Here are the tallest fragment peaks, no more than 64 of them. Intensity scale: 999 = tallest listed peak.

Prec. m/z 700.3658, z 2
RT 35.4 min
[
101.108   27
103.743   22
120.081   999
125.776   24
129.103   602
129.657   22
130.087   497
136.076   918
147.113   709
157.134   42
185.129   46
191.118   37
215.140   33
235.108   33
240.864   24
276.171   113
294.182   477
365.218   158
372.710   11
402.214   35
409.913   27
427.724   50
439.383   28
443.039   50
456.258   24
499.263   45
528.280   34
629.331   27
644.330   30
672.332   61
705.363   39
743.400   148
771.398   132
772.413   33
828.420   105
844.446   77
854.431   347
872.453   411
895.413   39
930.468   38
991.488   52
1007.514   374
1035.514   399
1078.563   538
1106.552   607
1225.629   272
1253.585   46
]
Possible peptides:
1. IAERDSVTYAFK: 0.99
Molecular formula: C63H98N16O20
Theoretical neutral mass: 1398.7143 Da
Error: +1.9 ppm
Matched intensity: 86%
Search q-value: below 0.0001
Protein: phenylalanine--tRNA ligase (pheS, A0A0B7GVG9)
Location: 191-202
Observed mass: 1398.717 Da
Fragment ions: imm(K) at 101.108, imm(F) at 120.081, y1-H2O at 129.103, y1-NH3 at 130.087, imm(Y) at 136.076, y1 at 147.113, a2 at 157.134, b2 at 185.129, internal YA at 235.108, y2-H2O at 276.171, y2 at 294.182, y3 at 365.218, b8-H2O(2+) at 427.724, y4 at 528.280, y5 at 629.331, b6 at 672.332, b7 at 771.398, b8-H2O at 854.431, b8 at 872.453, y8 at 930.468, a9 at 1007.514, b9 at 1035.514, a10 at 1078.563, b10 at 1106.552

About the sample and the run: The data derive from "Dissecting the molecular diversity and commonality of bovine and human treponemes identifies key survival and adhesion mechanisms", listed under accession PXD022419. Sample details: material: cell pellet. Proteolytic enzyme: trypsin. Mass spectrometer used: Q Exactive.